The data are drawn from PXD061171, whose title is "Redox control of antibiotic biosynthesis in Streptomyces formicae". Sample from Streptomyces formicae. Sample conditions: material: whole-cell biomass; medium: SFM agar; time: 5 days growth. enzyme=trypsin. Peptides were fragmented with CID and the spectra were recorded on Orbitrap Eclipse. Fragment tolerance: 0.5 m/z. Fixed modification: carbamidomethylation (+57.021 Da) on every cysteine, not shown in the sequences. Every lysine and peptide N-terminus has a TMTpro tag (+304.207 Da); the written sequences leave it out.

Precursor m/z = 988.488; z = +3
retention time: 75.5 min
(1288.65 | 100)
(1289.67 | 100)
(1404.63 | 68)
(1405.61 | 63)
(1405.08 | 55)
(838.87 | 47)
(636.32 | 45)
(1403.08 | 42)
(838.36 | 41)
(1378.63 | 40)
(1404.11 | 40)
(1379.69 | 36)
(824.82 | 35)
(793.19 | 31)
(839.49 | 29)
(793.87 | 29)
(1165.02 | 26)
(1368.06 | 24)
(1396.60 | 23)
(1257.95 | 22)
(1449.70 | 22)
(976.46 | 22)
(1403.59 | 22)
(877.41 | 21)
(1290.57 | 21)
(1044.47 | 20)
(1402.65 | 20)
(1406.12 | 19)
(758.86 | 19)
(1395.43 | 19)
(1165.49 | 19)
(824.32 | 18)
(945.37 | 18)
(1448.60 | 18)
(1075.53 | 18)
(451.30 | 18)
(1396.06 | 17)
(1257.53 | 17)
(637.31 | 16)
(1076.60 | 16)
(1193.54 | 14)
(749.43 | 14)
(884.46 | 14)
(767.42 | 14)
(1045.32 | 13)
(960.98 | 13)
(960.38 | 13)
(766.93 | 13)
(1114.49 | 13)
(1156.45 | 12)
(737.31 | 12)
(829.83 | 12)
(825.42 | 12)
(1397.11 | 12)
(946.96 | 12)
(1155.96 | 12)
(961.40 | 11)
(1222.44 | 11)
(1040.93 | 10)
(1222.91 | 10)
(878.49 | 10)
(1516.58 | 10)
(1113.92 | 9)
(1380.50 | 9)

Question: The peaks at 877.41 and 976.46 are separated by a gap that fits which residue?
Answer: The residue matching the gap of 99.05 is valine (V), residue mass 99.07.

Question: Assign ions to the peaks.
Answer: y1 +K (451.30), y3 +GQ (636.32), y4 +T (737.31), y5 +F (884.46), y6 +C (1044.47), y8 +PF (1288.65), y9 +C (1448.60), y10++ +H (793.19), y13++ +STD (945.37), b5 (877.41), b6 +V (976.46), b7 +V (1075.53), b10 +STD (1378.63), b11++ +H (758.86), b12++ +C (838.87), b14++ +PF (960.38), b15++ +C (1040.93), b16++ +F (1114.49), b18++ +TG (1193.54), b19++ +Q (1257.53), b4 or b11-H2O++ (749.43), y17++ or b17++ (1165.02), y3 isotope (637.31), b5 isotope (878.49), y6 isotope (1045.32), y8 isotope (1289.67), b10 isotope (1379.69)

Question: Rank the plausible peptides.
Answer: TDDLQVVSTDHCPFCFTGQK
Reliability: 0.99

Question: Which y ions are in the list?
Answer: y1, y3, y4, y5, y6, y8, y9, y10 and y13.

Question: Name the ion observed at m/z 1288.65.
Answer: The peak at m/z 1288.65 belongs to y8, i.e. the last 8 residues (PFCFTGQK), charge 1+.

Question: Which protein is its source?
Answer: D-hydantoinase (KY5_6703, A0A291QJ36), residues 309 to 328.